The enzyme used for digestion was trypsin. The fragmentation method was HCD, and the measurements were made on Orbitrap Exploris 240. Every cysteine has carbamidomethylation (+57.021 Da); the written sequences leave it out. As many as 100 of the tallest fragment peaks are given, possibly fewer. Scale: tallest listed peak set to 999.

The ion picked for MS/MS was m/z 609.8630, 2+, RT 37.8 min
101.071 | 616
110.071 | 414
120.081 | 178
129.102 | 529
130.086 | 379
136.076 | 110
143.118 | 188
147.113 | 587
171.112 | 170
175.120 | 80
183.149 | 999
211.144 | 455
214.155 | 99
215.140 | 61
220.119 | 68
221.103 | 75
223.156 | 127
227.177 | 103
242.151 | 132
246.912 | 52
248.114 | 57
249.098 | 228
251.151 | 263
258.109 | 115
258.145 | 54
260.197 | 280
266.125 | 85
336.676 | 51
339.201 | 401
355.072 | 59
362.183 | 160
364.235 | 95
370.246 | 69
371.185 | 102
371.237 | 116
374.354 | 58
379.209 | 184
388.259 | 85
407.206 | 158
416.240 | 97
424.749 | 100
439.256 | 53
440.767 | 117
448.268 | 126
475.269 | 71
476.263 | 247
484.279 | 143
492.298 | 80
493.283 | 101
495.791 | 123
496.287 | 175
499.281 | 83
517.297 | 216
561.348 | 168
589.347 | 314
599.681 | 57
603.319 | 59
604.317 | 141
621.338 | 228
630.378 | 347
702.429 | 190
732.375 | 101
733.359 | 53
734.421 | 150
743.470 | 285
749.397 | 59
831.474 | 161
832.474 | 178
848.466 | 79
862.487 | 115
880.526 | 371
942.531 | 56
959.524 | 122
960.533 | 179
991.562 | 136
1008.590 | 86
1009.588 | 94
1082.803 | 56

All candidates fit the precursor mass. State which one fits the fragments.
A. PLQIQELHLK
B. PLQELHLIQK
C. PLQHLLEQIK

The peptide is PLQHLLEQIK (C).

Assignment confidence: very strong, 99%
Identified fragments: {"147.11": "y1+", "260.20": "y2+", "388.26": "y3+", "517.30": "y4+", "630.38": "y5+", "743.47": "y6+", "880.53": "y7+", "440.77": "y7++", "1008.59": "y8+", "561.35": "y9++", "211.14": "b2+", "339.20": "b3+", "476.26": "b4+", "589.35": "b5+", "702.43": "b6+", "831.47": "b7+", "416.24": "b7++", "959.52": "b8+", "129.10": "y1-H2O+", "130.09": "y1-NH3+", "370.25": "y3-H2O+", "499.28": "y4-H2O+", "991.56": "y8-NH3+", "495.79": "y8-H2O++", "496.29": "y8-NH3++", "183.15": "a2+", "448.27": "a4+", "214.16": "int(LQ-CO)", "223.16": "int(HL-CO)", "227.18": "int(LL)", "242.15": "int(LQ)", "251.15": "int(HL)", "258.11": "int(EQ)", "266.13": "int(QH)", "364.24": "int(HLL)", "379.21": "int(LQH)", "484.28": "int(LLEQ)", "101.07": "imm(Q)", "110.07": "imm(H)", "1009.59": "y8+ iso1"}